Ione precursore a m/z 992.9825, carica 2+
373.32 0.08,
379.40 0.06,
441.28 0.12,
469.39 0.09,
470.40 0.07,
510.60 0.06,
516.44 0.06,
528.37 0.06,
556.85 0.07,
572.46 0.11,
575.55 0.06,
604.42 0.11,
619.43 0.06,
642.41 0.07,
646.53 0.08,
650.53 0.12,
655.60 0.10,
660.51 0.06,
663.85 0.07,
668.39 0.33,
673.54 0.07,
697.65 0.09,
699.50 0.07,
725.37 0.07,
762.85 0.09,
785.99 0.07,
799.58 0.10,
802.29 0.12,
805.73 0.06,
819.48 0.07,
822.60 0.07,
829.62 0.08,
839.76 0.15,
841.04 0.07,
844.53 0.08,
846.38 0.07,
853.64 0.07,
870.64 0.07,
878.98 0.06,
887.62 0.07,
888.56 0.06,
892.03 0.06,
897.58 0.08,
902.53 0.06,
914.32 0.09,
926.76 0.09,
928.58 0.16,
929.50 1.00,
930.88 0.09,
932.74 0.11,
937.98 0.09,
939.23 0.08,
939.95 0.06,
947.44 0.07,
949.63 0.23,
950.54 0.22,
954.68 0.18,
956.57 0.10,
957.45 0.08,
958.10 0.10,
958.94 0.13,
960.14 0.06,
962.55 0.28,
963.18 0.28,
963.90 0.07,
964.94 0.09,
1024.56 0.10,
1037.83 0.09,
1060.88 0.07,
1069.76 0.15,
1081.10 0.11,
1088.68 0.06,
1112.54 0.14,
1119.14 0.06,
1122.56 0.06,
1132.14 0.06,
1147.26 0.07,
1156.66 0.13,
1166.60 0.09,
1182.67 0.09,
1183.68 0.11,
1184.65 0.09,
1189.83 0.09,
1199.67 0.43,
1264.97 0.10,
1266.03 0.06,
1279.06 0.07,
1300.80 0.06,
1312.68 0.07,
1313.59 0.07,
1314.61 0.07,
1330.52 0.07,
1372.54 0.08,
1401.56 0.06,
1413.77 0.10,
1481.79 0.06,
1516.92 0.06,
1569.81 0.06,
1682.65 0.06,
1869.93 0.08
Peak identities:
373.32  b3
469.39  y3
556.85  y9++
572.46  b5
650.53  y5-H2O or b12-H2O++
655.60  b6-H2O
668.39  y5
673.54  b6
822.60  y6-NH3
839.76  y6
926.76  y7
1112.54  y9
1182.67  y10-NH3
1199.67  y10
1300.80  b12-NH3
1312.68  y11
1313.59  y11 13C
1413.77  y12
1516.92  b14
Putative peptide: IMQAQTLSDASK(+43.01)QAYMR
Confidence in the match: probable, 85%
Next best: something unlisted (outside chance, 15%)
Molecular formula: C82H137N25O28S2
Calculated monoisotopic mass: 1983.9506 Da
Bonds covered: 9 of 16
Neutral mass: 1983.950 Da
Stretches of unproven order: I1-Q3, A4-Q5, D9-A10, Q13-A14, Y15-R17

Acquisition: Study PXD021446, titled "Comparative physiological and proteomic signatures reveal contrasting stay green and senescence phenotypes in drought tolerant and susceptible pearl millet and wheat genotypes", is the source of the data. Species listed for the study: Triticum aestivum and [Pennisetum] glaucum subsp. monodii. Comparative physiological and proteomic study of drought stress responses in drought-tolerant and susceptible genotypes of pearl millet (843-22B, ICTP8203) and wheat (White Fife, TRI 5630). Roots, leaves and seeds were collected from well-watered control and drought-stressed plants with four biological replicates per condition to define stay-green and senescence proteome signatures. SDS/phenol protein extraction, SDS-PAGE pre-fractionation, in-gel trypsin digestion; 1 µg peptides on EASY-Spray C18 50 cm column, 90 min gradient, nESI-MS/MS on LTQ Orbitrap Elite, top-20 CID data-dependent acquisition; NSAF label-free quantification. The peptides come from proteins digested with trypsin. Measured on LTQ Orbitrap Elite (CID). Fragment m/z values are accurate only to about 0.5.